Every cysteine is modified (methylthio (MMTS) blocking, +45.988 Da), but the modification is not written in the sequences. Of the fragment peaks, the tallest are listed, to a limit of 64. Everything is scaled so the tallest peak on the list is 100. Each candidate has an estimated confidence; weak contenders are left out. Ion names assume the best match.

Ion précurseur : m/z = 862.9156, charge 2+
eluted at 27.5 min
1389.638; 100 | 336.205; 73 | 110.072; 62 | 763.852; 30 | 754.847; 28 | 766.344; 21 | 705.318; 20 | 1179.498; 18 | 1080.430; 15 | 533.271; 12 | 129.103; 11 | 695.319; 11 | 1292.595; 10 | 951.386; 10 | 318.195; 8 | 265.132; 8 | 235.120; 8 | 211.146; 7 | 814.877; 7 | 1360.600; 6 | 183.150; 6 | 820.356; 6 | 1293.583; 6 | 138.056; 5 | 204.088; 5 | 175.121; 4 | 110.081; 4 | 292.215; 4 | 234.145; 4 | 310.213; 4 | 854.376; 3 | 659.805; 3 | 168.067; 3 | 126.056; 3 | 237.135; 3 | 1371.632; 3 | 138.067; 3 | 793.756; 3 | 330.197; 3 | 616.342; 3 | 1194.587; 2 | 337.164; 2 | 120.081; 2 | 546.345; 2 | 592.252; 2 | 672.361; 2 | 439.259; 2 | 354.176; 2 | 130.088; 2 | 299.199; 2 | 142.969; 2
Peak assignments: 175.121 is y1, 533.271 is y4, 705.318 is y6, 820.356 is y7, 951.386 is y8, 1080.430 is y9, 1179.498 is y10, 1292.595 is y11, 1389.638 is y12, 695.319 is y12 2+, 763.852 is y13 2+, 336.205 is b3, 546.345 is b5, 1371.632 is y12-H2O, 754.847 is y13-H2O 2+, 318.195 is b3-H2O, 183.150 is internal-PI-CO, 211.146 is internal-PI, 235.120 is internal-HP, 237.135 is internal-VH, 310.213 is internal-PIV, 439.259 is internal-PIVE, 110.072 is immonium H
Candidates:
#1 VVHPIVEMDGDEQTR, probability 99%
Modified residues: none
Elemental formula: C72H117N21O26S
Monoisotopic mass: 1723.8199 Da
Matched intensity: 78%
Bond coverage: 10 of 14
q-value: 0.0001
Protein's organism: Saccharomyces cerevisiae
Observed mass: 1723.817 Da
Residues the ladder does not order: G10-D11, E12-T14

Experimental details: The analysed material came from Saccharomyces cerevisiae. Conditions of this sample: material: mitochondria; method: Orbitrap Exploris 480, DDA positive mode. Proteins were cut into peptides with trypsin.